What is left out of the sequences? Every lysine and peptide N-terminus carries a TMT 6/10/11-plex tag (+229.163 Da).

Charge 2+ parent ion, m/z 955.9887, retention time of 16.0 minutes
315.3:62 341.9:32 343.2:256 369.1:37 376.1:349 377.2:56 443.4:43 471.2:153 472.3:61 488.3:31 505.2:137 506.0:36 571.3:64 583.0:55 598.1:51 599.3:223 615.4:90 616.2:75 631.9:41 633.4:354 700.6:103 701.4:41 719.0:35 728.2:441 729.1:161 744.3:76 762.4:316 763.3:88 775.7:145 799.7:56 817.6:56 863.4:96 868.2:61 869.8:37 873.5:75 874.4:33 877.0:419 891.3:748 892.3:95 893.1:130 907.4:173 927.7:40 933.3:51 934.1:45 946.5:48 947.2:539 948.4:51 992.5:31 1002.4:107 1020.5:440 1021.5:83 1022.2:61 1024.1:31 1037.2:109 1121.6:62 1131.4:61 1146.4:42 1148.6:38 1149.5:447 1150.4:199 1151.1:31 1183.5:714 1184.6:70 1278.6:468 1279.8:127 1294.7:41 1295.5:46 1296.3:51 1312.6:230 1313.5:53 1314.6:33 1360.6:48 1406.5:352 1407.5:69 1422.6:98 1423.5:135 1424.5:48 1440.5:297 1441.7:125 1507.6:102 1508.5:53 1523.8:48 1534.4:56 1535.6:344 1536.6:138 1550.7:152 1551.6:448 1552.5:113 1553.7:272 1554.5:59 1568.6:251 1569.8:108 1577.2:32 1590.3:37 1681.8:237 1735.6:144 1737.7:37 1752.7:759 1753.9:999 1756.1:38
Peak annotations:
a1 315.3
b1 343.2
y1 376.1
y1 M+1 377.2
b2 471.2
b2 M+1 472.3
y2 505.2
y2 M+1 506.0
a3 571.3
b3 599.3
y3-H2O 615.4
y3 633.4
b4 728.2
b4 M+1 729.1
y4-H2O 744.3
y4 762.4
y4 M+1 763.3
y10-H2O^2 775.7
a5 863.4
y5 891.3
y5 M+1 892.3
p-H2O^2 947.2
b6-H2O or y6-H2O 1002.4
y6 1020.5
y6 M+1 1021.5
b7-H2O 1131.4
b7 1149.5
b7 M+1 1150.4
y7 1183.5
y7 M+1 1184.6
b8 1278.6
b8 M+1 1279.8
y8-NH3 1295.5
y8 1312.6
y8 M+1 1313.5
b9 1406.5
b9 M+1 1407.5
y9-H2O 1422.6
y9-NH3 1423.5
y9-NH3 M+1 1424.5
y9 1440.5
y9 M+1 1441.7
a10 1507.6
b10 1535.6
b10 M+1 1536.6
y10-H2O 1550.7
y10-NH3 1551.6
y10-NH3 M+1 1552.5
y10 1568.6
y10 M+1 1569.8
Peptide call: IQQEYEEEQEK
Conf.: very strong
Mods: only the fixed ones
Chemical formula: C77[13C]8H133N17[15N]2O30
Calculated monoisotopic mass: 1909.9675 Da
Intensity explained: 67%
Backbone bonds with an ion: 10 of 10
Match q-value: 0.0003
Source protein: Centrosome and spindle pole-associated protein 1 (CSPP1, Q1MSJ5)
Measured neutral mass: 1909.963 Da
Residues the ladder does not order: none

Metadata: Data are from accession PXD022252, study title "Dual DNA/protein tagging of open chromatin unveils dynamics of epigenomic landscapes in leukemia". Species of origin: Homo sapiens. Proteins were cut into peptides with trypsin. MS/MS on LTQ Orbitrap, fragmentation by CID. Fragment m/z values are accurate only to about 0.5.